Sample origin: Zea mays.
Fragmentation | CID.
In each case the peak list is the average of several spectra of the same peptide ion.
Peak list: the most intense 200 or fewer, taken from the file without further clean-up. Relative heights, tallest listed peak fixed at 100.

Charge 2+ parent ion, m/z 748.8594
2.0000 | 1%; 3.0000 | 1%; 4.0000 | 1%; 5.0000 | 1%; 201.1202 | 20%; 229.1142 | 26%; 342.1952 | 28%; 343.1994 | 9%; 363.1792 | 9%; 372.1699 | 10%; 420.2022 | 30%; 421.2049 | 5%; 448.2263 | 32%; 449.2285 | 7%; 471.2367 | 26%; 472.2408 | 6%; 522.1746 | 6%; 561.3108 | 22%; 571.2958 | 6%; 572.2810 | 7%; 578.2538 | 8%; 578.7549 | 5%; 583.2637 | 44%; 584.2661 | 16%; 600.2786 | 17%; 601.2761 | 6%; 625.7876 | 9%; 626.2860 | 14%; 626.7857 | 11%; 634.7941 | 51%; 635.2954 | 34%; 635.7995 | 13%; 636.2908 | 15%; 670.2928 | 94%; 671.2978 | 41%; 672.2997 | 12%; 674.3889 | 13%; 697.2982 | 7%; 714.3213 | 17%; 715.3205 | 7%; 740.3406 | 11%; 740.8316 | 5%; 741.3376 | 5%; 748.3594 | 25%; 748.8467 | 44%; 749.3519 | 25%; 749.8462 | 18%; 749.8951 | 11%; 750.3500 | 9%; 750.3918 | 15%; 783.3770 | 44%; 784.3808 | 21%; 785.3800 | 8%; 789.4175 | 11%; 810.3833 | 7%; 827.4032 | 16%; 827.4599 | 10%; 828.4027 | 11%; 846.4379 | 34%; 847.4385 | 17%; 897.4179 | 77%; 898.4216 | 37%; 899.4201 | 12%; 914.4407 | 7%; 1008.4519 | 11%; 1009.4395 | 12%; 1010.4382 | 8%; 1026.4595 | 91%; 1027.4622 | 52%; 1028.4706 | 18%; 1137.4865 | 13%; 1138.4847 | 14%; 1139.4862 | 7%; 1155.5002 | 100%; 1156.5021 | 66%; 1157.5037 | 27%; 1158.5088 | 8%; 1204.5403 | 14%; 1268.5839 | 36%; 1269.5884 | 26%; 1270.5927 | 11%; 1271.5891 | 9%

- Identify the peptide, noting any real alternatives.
  DIIEENLSYGSEK (confidence 99%)

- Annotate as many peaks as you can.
  201.1202: a2
229.1142: b2
342.1952: b3
343.1994: b3 isotope
363.1792: y3
372.1699: internal IEE
420.2022: y4
421.2049: internal LSYG
471.2367: b4
472.2408: b4 isotope
572.2810: a5
578.2538: y10^2+
578.7549: y10^2+ isotope
583.2637: y5
584.2661: y5 isotope
600.2786: b5
601.2761: b5 isotope
625.7876: y11-H2O^2+
626.2860: y11-NH3^2+
626.7857: y11-NH3^2+ isotope
634.7941: y11^2+
635.2954: y11^2+ isotope
635.7995: y11^2+ 2nd isotope
636.2908: y11^2+ 3rd isotope
670.2928: y6
671.2978: y6 isotope
672.2997: y6 2nd isotope
697.2982: b6-NH3
714.3213: b6
715.3205: b6 isotope
740.3406: precursor-NH3^2+
740.8316: precursor-NH3^2+ isotope
741.3376: precursor-NH3^2+ 2nd isotope
748.8467: precursor^2+
749.3519: precursor^2+ isotope
749.8462: precursor^2+ 2nd isotope
750.3500: precursor^2+ 3rd isotope
783.3770: y7
784.3808: y7 isotope
785.3800: y7 2nd isotope
810.3833: b7-NH3
827.4032: b7
828.4027: b7 isotope
897.4179: y8
898.4216: y8 isotope
899.4201: y8 2nd isotope
914.4407: b8
1008.4519: y9-H2O
1009.4395: y9-NH3
1010.4382: y9-NH3 isotope
1026.4595: y9
1027.4622: y9 isotope
1028.4706: y9 2nd isotope
1137.4865: y10-H2O
1138.4847: y10-H2O isotope
1139.4862: y10-H2O 2nd isotope
1155.5002: y10
1156.5021: y10 isotope
1157.5037: y10 2nd isotope
1158.5088: y10 3rd isotope
1268.5839: y11
1269.5884: y11 isotope
1270.5927: y11 2nd isotope
1271.5891: y11 3rd isotope

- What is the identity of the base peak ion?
  What appears at m/z 1155.5002 is y10, namely the last 10 residues (EENLSYGSEK), charge 1+.

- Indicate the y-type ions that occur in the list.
  y3, y4, y5, y6, y7, y8, y9, y10 and y11.

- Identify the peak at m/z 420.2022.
  Identity of m/z 420.2022: y4 - the last 4 residues (GSEK), charge 1+.

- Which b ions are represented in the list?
  b2, b3, b4, b5, b6, b7 and b8.